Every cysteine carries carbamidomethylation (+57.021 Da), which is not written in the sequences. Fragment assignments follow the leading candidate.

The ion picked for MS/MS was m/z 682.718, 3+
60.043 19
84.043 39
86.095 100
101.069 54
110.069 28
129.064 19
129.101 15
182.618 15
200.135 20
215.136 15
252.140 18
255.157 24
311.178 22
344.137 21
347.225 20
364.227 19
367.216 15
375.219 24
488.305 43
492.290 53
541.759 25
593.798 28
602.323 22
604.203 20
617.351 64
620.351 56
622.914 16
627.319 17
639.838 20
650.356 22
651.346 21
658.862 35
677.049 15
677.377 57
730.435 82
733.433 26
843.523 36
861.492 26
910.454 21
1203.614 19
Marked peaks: 375.219 is y3 | 488.305 is y4 | 617.351 is y5 | 730.435 is y6 | 843.523 is y7 | 364.227 is b3 | 182.618 is b3(2+) | 492.290 is b4 | 620.351 is b5 | 733.433 is b6 | 367.216 is b6(2+) | 861.492 is b7 | 1203.614 is b10 | 602.323 is b10(2+) | 658.862 is b11(2+) | 129.101 is y1-H2O | 593.798 is b10-NH3(2+) | 650.356 is b11-NH3(2+) | 677.049 is p-NH3(3+) | 84.043 is E-H2O immonium | 86.095 is L/I immonium | 101.069 is Q immonium | 110.069 is H immonium
Suggested sequence: HILQQLQNNNIIELDLK - 0.99
Modified residues: none
Elemental formula: C90H152N26O28
Explained intensity: 69%
Bonds covered: 10 of 16
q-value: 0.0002

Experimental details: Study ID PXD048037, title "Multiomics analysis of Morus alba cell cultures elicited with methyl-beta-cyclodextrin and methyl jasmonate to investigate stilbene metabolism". This one is from Morus alba. The sample was digested using trypsin. Instrument: 6550 iFunnel Q-TOF LC/MS (fragmentation by CID).